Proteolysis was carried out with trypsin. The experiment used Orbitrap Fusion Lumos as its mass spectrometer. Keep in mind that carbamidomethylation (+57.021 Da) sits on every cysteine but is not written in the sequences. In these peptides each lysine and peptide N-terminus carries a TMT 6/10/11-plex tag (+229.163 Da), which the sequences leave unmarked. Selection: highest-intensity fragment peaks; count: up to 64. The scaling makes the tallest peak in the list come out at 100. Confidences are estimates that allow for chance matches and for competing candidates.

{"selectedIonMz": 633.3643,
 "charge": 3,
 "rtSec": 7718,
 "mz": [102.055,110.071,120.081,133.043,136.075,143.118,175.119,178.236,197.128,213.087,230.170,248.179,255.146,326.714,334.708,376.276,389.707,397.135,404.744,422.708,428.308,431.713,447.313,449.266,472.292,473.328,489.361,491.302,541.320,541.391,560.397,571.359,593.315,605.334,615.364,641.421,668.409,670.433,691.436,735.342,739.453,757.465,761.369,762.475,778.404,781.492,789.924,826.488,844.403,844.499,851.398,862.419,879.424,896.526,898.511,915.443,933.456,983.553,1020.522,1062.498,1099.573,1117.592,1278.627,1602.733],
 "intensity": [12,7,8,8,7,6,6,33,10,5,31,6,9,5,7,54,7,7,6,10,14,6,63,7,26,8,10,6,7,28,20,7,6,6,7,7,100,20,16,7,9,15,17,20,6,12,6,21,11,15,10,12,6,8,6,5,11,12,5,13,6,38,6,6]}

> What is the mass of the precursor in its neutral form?
1897.071 Da; that is (m/z − 1.00728) times 3.

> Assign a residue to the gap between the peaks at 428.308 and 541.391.
The step is 113.083; leucine or isoleucine (L/I) has residue mass 113.084 and matches it.

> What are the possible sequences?
VVLESSASDIPVLSPR
Probability: 99%

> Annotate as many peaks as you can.
y1: 175.119
y4: 472.292
y5: 571.359
y6: 668.409
y6++: 334.708
y7: 781.492
y8: 896.526
y9: 983.553
b2: 428.308
b3: 541.391
b4: 670.433
b5: 757.465
b6: 844.499
b9: 1117.592
y2-NH3: 255.146
b5-H2O: 739.453
b6-H2O: 826.488
b9-H2O: 1099.573
imm(E): 102.055
intact tag: 230.170

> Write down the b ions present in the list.
b2, b3, b4, b5, b6 and b9.

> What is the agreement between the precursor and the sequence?
The mass error is -0.7 ppm, as the calculated m/z is 633.3647.

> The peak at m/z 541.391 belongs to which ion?
Ion b3 is the peak at m/z 541.391: the first 3 residues (VVL), charge 1+.

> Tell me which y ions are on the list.
y1, y4, y5, y6, y7, y8 and y9.